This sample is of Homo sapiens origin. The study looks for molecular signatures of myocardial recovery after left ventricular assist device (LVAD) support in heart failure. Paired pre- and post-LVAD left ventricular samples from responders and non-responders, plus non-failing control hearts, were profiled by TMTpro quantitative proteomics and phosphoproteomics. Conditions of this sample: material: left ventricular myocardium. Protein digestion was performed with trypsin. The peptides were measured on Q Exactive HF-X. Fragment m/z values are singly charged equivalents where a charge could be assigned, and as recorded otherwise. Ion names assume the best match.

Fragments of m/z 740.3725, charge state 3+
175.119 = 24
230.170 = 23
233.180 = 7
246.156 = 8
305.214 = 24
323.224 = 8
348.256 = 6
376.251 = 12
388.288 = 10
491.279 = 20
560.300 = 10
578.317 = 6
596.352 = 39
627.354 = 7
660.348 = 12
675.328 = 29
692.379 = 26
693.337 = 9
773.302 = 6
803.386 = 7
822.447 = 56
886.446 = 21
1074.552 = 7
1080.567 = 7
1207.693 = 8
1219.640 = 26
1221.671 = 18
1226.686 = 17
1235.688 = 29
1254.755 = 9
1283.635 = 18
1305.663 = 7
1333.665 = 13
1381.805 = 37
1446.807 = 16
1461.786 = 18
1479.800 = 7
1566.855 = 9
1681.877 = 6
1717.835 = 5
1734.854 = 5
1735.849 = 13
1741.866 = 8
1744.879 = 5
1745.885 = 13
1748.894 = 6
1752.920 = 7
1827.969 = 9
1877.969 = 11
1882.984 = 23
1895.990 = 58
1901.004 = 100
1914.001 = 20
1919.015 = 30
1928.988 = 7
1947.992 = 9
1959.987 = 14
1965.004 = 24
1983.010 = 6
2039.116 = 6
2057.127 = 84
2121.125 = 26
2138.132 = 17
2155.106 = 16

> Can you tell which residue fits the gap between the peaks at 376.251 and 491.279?
Here the gap is 115.028, a match for aspartate (D) with its residue mass of 115.027.

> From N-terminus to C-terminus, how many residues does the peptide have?
The peptide is 15 residues long.

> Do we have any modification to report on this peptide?
Yes. On the peptide: a TMTpro tag on the N-terminus, phosphorylation on S3, a TMTpro tag on K7 and oxidation on M13.

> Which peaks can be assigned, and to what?
ion	m/z
y(1)+	175.119
y(2)+	246.156
intact tag	305.214
a(1)+	348.256
b(1)+	376.251
b(2)+	491.279
b(3)-H3PO4+	560.300
y(6)-CH4SO+	596.352
y(6)+	660.348
b(4)-H3PO4+	675.328
b(4)+	773.302
b(6)-H3PO4+	803.386
y(8)-CH4SO+	822.447
y(8)+	886.446
b(7)-H3PO4+	1235.688
y(9)-CH4SO+	1254.755
a(7)+	1305.663
b(7)+	1333.665
y(11)+	1446.807
b(9)-H3PO4+	1461.786
y(14)-H3PO4+	1745.885

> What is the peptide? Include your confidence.
[TMTpro]-ADS[Phospho]DGAK[TMTpro]PEPVAM[Oxidation]AR
Match confidence: near certain
Competing matches: none in contention

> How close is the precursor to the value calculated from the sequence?
+0.3 ppm, based on a calculated m/z of 740.3723.